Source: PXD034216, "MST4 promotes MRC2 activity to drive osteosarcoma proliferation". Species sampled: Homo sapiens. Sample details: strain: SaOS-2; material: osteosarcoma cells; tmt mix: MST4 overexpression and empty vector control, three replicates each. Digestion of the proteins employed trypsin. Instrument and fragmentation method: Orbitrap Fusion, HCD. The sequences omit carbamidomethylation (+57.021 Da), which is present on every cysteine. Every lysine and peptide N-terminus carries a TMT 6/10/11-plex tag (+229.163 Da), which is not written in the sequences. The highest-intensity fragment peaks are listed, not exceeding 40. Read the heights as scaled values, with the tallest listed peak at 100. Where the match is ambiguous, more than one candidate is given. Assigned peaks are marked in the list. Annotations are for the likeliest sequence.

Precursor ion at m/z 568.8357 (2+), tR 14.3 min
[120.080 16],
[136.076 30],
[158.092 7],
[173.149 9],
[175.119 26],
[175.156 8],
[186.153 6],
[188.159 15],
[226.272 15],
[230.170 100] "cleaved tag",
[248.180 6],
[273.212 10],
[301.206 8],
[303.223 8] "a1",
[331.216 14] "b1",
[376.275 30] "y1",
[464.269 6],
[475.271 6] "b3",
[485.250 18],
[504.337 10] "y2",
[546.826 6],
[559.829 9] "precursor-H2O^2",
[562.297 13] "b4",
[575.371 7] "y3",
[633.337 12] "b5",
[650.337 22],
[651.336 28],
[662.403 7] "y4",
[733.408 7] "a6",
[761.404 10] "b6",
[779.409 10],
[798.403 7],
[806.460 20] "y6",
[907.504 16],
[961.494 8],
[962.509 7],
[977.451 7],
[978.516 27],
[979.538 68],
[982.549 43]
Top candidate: TGSSAQK - 0.98
Mods: only the fixed ones | Chemical formula: C42[13C]8H87N11[15N]2O16 | Monoisotopic mass: 1135.6603 Da | Mass error: -3.0 ppm | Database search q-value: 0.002 | From protein: DNA-directed RNA polymerase II subunit RPB1 (POLR2A, P24928) | Precursor neutral mass: 1135.657 Da